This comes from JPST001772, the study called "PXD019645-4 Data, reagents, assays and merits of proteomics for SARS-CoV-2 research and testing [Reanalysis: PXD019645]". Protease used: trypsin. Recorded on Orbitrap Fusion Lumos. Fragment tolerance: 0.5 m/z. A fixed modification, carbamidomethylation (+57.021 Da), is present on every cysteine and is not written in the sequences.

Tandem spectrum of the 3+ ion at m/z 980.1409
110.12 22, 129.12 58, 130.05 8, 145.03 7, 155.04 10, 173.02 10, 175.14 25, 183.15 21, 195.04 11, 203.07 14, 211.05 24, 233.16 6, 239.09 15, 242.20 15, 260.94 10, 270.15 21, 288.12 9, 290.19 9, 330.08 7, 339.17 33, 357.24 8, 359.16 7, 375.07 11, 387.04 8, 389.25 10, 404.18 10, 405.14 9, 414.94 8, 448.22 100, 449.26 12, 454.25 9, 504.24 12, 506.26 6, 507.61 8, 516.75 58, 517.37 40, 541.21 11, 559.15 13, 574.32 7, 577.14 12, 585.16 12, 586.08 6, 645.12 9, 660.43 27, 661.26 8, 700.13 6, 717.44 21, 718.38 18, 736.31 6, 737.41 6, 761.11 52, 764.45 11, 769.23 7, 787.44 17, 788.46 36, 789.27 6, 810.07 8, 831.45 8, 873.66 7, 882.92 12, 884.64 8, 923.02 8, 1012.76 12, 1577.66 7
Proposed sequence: ATDSSDPLKPYQDFIIDSREPDATTR 99%
Modified residues: none; Chemical formula: C126H196N34O47; Calculated mass: 2937.3992 Da; Error: +0.6 ppm; Explained intensity: 50%
Peak identities:
175.14: y1
448.22: y4
660.43: y6
516.75: y9++
574.32: y10++
761.11: y13++
1012.76: y17++
788.46: y20+++
884.64: y23+++
923.02: y24+++
173.02: b2
288.12: b3
375.07: b4
577.14: b6
787.44: b8
717.44: b19+++
359.16: y3-H2O
873.66: y15-H2O++
155.04: b2-H2O
270.15: b3-H2O
357.24: b4-H2O
559.15: b6-H2O
449.26: y4 iso1
661.26: y6 iso1